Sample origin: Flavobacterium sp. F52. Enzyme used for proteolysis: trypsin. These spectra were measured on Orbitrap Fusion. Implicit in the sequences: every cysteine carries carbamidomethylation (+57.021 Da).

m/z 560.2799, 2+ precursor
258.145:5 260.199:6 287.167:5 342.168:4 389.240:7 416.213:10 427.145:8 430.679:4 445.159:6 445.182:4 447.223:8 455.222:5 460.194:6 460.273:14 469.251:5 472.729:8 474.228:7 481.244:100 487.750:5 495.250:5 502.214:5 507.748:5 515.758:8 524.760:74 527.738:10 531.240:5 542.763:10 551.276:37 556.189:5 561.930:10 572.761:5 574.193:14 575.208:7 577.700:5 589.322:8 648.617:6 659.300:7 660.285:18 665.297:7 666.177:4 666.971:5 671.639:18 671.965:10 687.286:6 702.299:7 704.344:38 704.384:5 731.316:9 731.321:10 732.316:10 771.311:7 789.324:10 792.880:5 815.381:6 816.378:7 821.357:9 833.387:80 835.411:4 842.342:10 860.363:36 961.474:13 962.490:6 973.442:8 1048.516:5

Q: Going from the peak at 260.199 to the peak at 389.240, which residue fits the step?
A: A gap of 129.041 fits glutamate (E), residue mass 129.043.

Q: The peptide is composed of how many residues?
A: Number of residues: 10.

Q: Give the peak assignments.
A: 260.199 -> y2 +IK; 389.240 -> y3 +E; 460.273 -> y4 +A; 589.322 -> y5 +E; 704.344 -> y6 +D; 833.387 -> y7 +E; 961.474 -> y8 +K; 481.244 -> y8 2+; 1048.516 -> y9 +S; 524.760 -> y9 2+; 287.167 -> b3 +ASK; 416.213 -> b4 +E; 531.240 -> b5 +D; 660.285 -> b6 +E; 731.321 -> b7 +A; 860.363 -> b8 +E; 430.679 -> b8 2+; 973.442 -> b9 +I; 815.381 -> y7-H2O; 472.729 -> y8-NH3 2+; 515.758 -> y9-H2O 2+; 842.342 -> b8-H2O; 551.276 -> prec-H2O 2+; 258.145 -> int. KE; 445.159 -> int. EDEA; 502.214 -> int. KEDE

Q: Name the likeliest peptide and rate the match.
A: ASKEDEAEIK - high, 99%

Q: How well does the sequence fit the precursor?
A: Error in ppm: -0.3 (calculated m/z 560.2800).